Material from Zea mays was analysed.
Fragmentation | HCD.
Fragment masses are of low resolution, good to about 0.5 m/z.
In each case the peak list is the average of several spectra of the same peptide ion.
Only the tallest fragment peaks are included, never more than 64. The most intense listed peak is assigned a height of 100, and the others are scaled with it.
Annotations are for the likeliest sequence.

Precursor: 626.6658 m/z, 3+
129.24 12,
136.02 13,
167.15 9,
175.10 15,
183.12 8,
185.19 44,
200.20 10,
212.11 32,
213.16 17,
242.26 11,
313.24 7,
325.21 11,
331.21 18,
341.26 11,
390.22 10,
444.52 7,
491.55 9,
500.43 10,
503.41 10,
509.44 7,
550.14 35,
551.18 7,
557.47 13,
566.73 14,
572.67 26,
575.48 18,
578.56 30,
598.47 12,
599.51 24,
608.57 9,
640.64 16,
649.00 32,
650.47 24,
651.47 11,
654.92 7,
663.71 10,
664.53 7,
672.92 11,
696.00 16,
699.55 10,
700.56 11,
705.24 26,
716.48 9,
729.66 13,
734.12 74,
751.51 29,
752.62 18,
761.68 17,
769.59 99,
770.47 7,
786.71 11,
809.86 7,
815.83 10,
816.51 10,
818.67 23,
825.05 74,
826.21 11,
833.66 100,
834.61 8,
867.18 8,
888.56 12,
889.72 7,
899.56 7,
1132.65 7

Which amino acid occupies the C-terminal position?
The residue is arginine (R).

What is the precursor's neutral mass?
Neutral mass: 1876.976 Da; formula: (m/z − 1.00728) × 3.

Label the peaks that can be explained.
[(175.10, "y1+ +R"), (331.21, "y2+ +R"), (575.48, "y10++"), (649.00, "y11++ +F"), (705.24, "y12++ +L"), (734.12, "y13++ +G"), (769.59, "y14++ +A"), (833.66, "y15++ +Q"), (341.26, "b3+ +VIQ"), (1132.65, "b11+"), (509.44, "y9-H2O++"), (608.57, "b12-H2O++"), (185.19, "a2+")]

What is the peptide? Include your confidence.
1. VIQAGLFNTTSTAQDRR | 99%

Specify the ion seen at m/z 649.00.
Ion: y11++. m/z: 649.00. Corresponds to the last 11 residues (FNTTSTAQDRR), charge 2+.

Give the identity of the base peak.
What appears at m/z 833.66 is y15++, namely the last 15 residues (QAGLFNTTSTAQDRR), charge 2+.